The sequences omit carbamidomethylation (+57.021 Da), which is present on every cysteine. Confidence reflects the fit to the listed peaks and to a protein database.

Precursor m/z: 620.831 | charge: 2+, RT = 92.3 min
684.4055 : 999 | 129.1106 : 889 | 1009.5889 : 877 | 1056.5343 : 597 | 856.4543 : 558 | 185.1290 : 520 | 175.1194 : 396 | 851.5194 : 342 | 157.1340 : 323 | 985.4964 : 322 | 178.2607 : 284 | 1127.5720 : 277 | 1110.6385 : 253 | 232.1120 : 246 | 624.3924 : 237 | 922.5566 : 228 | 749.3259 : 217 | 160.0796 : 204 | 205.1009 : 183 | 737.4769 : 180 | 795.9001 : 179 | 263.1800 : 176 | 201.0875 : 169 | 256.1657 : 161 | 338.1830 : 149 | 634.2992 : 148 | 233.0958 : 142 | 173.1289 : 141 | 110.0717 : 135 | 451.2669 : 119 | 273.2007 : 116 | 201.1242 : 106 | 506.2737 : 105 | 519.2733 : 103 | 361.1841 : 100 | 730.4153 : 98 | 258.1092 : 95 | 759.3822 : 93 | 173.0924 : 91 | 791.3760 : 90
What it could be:
- IAAEGDPLLADR (0.99)
Modifications: none
Elemental formula: C53H89N15O19
Theoretical neutral mass: 1239.6459 Da
Cleavages seen: 7 of 11
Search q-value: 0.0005
From protein: Probable phosphoglycolate phosphatase protein (RHE_CH00845, Q2KBY0)
Precursor neutral mass: 1239.647 Da
Order not shown by the fragments: G5-D6, P7-L9, A10-D11
Peak identities: 175.1194: y1, 361.1841: y3, 684.4055: y6, 856.4543: y8, 985.4964: y9, 1056.5343: y10, 1127.5720: y11, 185.1290: b2, 256.1657: b3, 157.1340: a2, 258.1092: AEG internal

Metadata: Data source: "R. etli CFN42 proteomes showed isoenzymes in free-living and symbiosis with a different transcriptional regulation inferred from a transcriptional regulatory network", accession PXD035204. The sample under study is from Rhizobium etli CFN 42. Experimental condition: strain: CFN42; material: free-living cells; setting: free-living culture; time: 6 h growth; medium: minimal medium with ammonium chloride and succinate. The digest was prepared with trypsin. Peptides were fragmented with HCD and the spectra were recorded on LTQ.